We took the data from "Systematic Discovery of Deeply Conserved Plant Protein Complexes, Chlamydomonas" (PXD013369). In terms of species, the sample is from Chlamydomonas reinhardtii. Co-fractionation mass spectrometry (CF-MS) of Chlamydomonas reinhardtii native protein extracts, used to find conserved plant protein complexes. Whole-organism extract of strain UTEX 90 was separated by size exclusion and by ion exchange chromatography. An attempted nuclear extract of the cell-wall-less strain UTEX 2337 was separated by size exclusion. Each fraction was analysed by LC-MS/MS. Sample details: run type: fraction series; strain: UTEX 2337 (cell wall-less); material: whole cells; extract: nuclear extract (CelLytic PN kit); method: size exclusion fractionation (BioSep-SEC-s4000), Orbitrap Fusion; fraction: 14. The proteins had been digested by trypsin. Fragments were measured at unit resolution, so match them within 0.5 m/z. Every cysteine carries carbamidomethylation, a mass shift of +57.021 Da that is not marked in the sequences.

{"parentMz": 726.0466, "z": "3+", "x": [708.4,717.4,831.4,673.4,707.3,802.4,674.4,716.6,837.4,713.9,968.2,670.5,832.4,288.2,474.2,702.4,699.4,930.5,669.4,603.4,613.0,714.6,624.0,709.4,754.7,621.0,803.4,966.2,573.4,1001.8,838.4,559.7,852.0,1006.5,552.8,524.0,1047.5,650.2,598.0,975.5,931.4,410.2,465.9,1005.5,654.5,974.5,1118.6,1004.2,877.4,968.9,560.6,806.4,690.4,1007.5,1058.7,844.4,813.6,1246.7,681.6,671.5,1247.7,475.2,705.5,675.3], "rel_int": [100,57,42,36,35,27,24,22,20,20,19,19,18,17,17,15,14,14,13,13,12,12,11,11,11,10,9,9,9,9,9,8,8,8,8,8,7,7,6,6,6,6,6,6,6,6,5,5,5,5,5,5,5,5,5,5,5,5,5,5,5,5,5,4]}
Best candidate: AVAPSN[+0.9840]GAPAPLAQVEEVDIAR
Est. probability: 0.90
Next best: none
PTMs: deamidation on N6; Chemical formula: C94H154N26O33; Explained intensity: 43%; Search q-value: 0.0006; Protein match: Low-CO2 inducible protein LCIC (LciC, Q75NZ1); Observed mass: 2175.118 Da
Fragment assignments: y8^2+ 465.9, y4 474.2, y4 isotope 475.2, b13^2+ 559.7, y5 573.4, y11-18^2+ 613.0, b14^2+ 624.0, b8 669.4, y12^2+ 670.5, b15^2+ 673.4, y6 702.4, y14^2+ 754.7, b17^2+ 802.4, y7 831.4, y7 isotope 832.4, b10 837.4, b10 isotope 838.4, b18^2+ 852.0, y8 930.5, y8 isotope 931.4, b20^2+ 966.2, y19^2+ 968.2, b21^2+ 1001.8, b12 1047.5, b13 1118.6, b14 1246.7, b14 isotope 1247.7